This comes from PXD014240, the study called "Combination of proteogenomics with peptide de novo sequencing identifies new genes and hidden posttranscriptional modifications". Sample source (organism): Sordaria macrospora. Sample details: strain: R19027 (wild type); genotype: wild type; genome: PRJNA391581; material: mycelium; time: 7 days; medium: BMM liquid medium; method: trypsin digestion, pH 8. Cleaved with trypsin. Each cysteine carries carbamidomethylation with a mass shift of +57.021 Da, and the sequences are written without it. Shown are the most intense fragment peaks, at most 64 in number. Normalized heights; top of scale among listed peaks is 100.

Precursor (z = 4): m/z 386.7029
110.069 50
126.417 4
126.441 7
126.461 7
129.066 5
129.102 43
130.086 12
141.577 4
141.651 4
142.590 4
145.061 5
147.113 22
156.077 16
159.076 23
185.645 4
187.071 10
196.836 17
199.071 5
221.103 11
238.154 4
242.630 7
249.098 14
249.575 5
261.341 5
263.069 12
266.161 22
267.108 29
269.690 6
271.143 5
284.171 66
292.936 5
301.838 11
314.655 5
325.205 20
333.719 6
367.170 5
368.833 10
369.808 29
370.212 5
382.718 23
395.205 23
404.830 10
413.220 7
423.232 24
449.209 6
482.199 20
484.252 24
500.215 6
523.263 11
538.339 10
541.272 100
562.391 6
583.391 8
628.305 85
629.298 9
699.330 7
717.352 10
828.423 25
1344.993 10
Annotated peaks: 541.272 is y5, 628.305 is y6, 284.171 is y2, 110.069 is imm(H), 129.102 is b2++, 267.108 is int. EH, 828.423 is b7-NH3, 484.252 is y4, 423.232 is b7++, 395.205 is y3-H2O, 159.076 is int. AS, 147.113 is y1, 266.161 is y2-H2O, 249.098 is int. EH-H2O, 263.069 is int. M[Oxidation]D, 130.086 is y1-NH3, 523.263 is y5-H2O, 187.071 is int. DA, 583.391 is b5, 242.630 is y4++, 413.220 is y3, 129.066 is int. GA, 314.655 is y6++, 271.143 is y5++, 145.061 is int. SG, 142.590 is y2++
ID: KKVNLM[Oxidation]DASGAEHK (secure, 99%)
Calculated monoisotopic mass: 1542.7824 Da | Bonds covered: 9 of 13 | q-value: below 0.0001 | From protein: CDC48 protein (SMACR_00109, A0A8S8ZNS3) | Taxon: Sordaria macrospora | Precursor neutral mass: 1542.782 Da | Residues whose order the peaks leave open: V3-L5, M6-D7